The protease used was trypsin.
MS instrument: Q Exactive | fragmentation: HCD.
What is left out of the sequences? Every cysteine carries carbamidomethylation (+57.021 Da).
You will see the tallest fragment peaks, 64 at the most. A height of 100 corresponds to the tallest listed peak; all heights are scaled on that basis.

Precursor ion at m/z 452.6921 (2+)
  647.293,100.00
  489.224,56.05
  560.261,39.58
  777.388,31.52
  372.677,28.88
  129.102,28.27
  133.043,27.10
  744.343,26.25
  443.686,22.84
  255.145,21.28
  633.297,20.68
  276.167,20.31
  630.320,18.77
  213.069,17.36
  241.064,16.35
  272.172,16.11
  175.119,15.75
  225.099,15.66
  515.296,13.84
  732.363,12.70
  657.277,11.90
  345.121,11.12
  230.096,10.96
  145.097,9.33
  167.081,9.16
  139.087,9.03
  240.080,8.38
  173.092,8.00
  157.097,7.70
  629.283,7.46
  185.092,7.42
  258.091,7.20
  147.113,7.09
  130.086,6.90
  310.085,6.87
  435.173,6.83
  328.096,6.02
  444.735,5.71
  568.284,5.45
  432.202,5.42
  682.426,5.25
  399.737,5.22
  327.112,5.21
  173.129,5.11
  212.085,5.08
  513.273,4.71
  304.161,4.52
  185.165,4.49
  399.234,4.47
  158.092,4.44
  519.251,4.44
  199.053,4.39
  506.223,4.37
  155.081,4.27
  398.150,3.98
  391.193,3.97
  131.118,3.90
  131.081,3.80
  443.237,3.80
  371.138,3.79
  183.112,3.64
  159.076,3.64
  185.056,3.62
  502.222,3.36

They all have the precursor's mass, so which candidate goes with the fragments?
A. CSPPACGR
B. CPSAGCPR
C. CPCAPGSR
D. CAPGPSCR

Option B. b and y ion matches: 5 for A, 10 for B, 5 for C and 3 for D.

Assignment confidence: almost certain, 99%
Annotation: 647.293 (y6+); 489.224 (y4+); 560.261 (y5+); 372.677 (y7++); 133.043 (a1+); 744.343 (y7+); 443.686 (precursor-H2O++); 255.145 (y2-NH3+); 272.172 (y2+); 175.119 (y1+); 345.121 (b3+); 230.096 (a2+); 167.081 (int(PS-H2O)); 240.080 (b2-H2O+); 157.097 (int(PS-CO)); 629.283 (y6-H2O+); 185.092 (int(PS)); 258.091 (b2+); 432.202 (y3+); 327.112 (b3-H2O+); 158.092 (y1-NH3+); 398.150 (b4-H2O+); 131.081 (int(SA-CO)); 159.076 (int(SA))